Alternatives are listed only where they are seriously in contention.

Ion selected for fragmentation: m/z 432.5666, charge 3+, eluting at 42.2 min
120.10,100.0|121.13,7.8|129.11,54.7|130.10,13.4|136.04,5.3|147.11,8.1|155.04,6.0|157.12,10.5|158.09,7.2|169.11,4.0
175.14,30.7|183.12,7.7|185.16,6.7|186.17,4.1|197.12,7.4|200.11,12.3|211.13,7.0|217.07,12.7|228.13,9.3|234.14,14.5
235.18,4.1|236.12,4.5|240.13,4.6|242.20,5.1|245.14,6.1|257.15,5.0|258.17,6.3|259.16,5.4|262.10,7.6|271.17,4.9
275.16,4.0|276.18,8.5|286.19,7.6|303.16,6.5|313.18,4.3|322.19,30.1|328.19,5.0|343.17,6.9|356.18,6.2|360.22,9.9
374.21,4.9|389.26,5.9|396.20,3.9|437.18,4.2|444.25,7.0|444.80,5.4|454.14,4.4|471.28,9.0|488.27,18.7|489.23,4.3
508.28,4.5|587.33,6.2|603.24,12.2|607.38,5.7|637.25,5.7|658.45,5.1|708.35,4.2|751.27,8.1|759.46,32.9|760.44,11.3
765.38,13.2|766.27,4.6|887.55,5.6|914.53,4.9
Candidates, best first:
- FNFKGVDQGKR (99%)
Mods: none | Formula: C58H90N18O16 | Calculated monoisotopic mass: 1294.6782 Da | Precursor mass error: -0.2 ppm | Explained intensity: 43% | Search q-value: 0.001 | Neutral mass: 1294.678 Da | Order not shown by the fragments: F1-N2, G5-V6
Assigned peaks: {"F immonium": 120.10, "y1-H2O": 157.12, "y1": 175.14, "a2": 234.14, "b2": 262.10, "y2-NH3": 286.19, "y2": 303.16, "y3": 360.22, "y8^2": 444.25, "y4-NH3": 471.28, "y4": 488.27, "y4+i": 489.23, "y5": 603.24, "y7": 759.46, "y7+i": 760.44, "y8": 887.55}

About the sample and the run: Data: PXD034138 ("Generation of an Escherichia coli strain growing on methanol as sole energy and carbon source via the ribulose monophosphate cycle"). In terms of species, the sample is from Escherichia coli. Sample conditions: material: cells. Proteins were proteolysed with trypsin. Spectra were acquired on Orbitrap Fusion Lumos. Fragment tolerance: 0.5 m/z.